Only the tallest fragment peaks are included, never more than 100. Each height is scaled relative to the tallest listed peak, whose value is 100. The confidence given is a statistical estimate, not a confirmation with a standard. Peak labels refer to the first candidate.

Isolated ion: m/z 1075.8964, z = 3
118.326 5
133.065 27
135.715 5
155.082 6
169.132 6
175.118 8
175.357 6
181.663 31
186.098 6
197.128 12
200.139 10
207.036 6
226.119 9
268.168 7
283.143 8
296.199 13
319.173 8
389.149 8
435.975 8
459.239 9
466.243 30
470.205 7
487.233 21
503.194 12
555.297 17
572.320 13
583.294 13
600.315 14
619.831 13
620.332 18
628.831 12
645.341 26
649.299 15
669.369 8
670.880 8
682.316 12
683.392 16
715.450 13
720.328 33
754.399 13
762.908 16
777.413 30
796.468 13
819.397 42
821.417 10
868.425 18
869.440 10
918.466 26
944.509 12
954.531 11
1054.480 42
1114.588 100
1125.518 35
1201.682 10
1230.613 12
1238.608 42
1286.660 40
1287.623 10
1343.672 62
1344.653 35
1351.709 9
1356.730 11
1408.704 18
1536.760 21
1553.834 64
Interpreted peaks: y1 = 175.12 | y3 = 319.17 | y6 = 649.30 | y7 = 720.33 | y8 = 819.40 | y9 = 918.47 | y11 = 1114.59 | y14 = 1343.67 | b7 = 683.39 | b8 = 796.47 | b10 = 954.53 | b13++ = 628.83 | b13-H2O++ = 619.83 | b13-NH3++ = 620.33 | b14-H2O++ = 669.37 | b16-NH3++ = 762.91 | internal PVV = 296.20
Hits: {"ARAVGIDLGTTNSVVSVLEGGDPVVVANSEGSR": 0.90}
Modifications: none; Molecular formula: C135H229N41O50; Calculated monoisotopic mass: 3224.6637 Da; Intensity explained: 34%; Bond coverage: 12 of 32; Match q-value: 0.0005; Species: Mycobacterium tuberculosis; Residues whose order the peaks leave open: A1-D7, G9-T10, T11-S13, V14-E19, G20-D22, P23-V24, N28-E30, G31-S32
Probably co-isolated: NLC[+57.0215]DLGAGLLAGESVTDGSFR (2+), giving y4 = 466.24 | b4 = 503.19 | y6 = 682.32 | y10 = 1054.48 | y11 = 1125.52 | y12 = 1238.61 | y14 = 1408.70 | y16 = 1536.76

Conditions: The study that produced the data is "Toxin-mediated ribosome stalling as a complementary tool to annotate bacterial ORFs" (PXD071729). Biological source: Mycobacterium tuberculosis H37Rv. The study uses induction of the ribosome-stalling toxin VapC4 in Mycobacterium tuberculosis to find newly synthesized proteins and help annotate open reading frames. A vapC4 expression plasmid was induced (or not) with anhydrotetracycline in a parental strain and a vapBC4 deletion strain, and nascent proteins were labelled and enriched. The proteins had been digested by trypsin. Spectra were acquired on Orbitrap Eclipse.